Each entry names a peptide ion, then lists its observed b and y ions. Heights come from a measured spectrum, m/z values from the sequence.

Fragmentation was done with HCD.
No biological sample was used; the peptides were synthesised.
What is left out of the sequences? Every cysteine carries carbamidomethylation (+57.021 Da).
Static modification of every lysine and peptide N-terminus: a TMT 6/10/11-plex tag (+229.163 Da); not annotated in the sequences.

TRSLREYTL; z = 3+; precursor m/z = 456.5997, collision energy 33
[132.102, 100] <y1>
[233.150, 40] <y2>
[244.163, 50] <b2^2>
[287.679, 10] <b3^2>
[422.272, 10] <b5^2>
[486.793, 20] <b6^2>
[568.325, 10] <b7^2>
[618.849, 10] <b8^2>
[881.473, 20] <y7>

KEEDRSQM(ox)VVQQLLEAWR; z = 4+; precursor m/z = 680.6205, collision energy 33
[175.119, 29] <y1>
[294.218, 12] <b1^2>
[361.198, 12] <y2>
[432.235, 46] <y3>
[480.774, 8] <b4^2>
[493.594, 12] <b8^3>
[526.617, 46] <b9^3>
[559.640, 50] <b10^3>
[561.278, 54] <y4>
[602.326, 67] <b11^3>
[645.012, 75] <b12^3>
[674.362, 100] <y5>
[682.707, 42] <b13^3>
[720.401, 17] <b14^3>
[787.446, 62] <y6>
[789.422, 29] <b9^2>
[838.956, 29] <b10^2>
[902.985, 21] <b11^2>
[915.505, 42] <y7>
[967.014, 25] <b12^2>
[1023.556, 12] <b13^2>
[1043.563, 38] <y8>
[1142.632, 12] <y9>

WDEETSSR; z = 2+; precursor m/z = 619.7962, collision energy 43
[175.119, 100] <y1>
[262.151, 15] <y2>
[349.183, 17] <y3>
[416.250, 28] <b1>
[450.231, 60] <y4>
[531.276, 88] <b2>
[579.273, 33] <y5>
[660.319, 58] <b3>
[708.316, 76] <y6>
[789.362, 50] <b4>
[823.343, 23] <y7>
[890.409, 14] <b5>
[977.441, 7] <b6>